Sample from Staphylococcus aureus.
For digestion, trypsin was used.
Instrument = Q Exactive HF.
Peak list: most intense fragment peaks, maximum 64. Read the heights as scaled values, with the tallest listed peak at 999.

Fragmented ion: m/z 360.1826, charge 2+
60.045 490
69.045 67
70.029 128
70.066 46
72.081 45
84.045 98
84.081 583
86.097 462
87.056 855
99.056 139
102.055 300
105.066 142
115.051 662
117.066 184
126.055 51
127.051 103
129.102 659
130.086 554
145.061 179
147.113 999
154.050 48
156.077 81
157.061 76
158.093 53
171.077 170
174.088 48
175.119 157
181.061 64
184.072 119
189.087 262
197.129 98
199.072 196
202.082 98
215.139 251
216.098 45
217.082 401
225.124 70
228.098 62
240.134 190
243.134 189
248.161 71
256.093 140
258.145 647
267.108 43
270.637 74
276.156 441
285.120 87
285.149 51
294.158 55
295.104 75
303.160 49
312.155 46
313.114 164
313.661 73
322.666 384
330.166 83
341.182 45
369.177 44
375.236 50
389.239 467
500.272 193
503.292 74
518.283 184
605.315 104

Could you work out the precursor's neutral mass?
The value is 718.351 Da, the product of (m/z − 1.00728) and 2.

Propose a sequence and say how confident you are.
GGSEIEK (confidence 0.98)

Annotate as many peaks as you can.
mz,ion
147.113,y1
87.056,a2
115.051,b2
129.102,y1-H2O
258.145,y2-H2O
84.081,imm(K-NH3)
130.086,y1-NH3
60.045,imm(S)
389.239,y3
86.097,imm(L/I)
276.156,y2
217.082,int. SE
322.666,y6-H2O++
102.055,imm(E)
189.087,int. SE-CO
215.139,int. EI-CO
199.072,int. SE-H2O
500.272,y4-H2O
243.134,int. EI
518.283,y4
117.066,int. GS-CO
145.061,int. GS
313.114,b4-H2O
184.072,b3-H2O
605.315,y5
127.051,int. GS-H2O
84.045,imm(E-H2O)
202.082,b3
330.166,int. SEI
225.124,int. EI-H2O
294.158,y5-H2O++
303.160,y5++
174.088,a3
312.155,int. SEI-H2O

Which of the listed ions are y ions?
y1, y2, y3, y4 and y5.

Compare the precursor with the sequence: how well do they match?
m/z (calc) = 360.1821; error = +1.3 ppm.